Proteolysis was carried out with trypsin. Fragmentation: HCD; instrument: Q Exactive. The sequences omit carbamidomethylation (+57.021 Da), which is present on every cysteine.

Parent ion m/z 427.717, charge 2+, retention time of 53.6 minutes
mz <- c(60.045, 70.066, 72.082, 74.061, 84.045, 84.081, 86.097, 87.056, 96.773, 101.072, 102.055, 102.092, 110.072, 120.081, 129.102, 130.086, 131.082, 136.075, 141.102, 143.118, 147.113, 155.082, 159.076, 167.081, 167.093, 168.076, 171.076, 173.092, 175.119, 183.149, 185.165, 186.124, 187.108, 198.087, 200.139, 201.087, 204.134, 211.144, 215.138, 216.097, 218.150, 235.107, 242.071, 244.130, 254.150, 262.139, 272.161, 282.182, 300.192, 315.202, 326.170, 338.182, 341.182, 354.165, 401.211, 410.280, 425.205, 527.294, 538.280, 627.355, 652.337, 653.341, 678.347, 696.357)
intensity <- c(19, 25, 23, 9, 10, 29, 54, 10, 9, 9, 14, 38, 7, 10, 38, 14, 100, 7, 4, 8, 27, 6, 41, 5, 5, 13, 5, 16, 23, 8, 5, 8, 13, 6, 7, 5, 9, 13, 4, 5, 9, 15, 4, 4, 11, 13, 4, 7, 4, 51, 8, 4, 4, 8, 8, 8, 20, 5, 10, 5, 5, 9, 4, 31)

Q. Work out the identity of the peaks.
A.
y1 +K	147.113
y2 +D	262.139
y3 +Y	425.205
y6 +GTL	696.357
b2 +SA	159.076
b3 +G	216.097
y1-18	129.102
y1-17	130.086
y2-18	244.130
y6-18	678.347
b3-18	198.087
a1	60.045
a2	131.082
internal-GTL-18	254.150
internal-GTL	272.161
imm. T	74.061
imm. K-17	84.081
imm. L/I	86.097
imm. Y	136.075

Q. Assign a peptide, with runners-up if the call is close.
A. {"SAGTLYDK": 0.99}

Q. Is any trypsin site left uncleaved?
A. Missed sites: 0.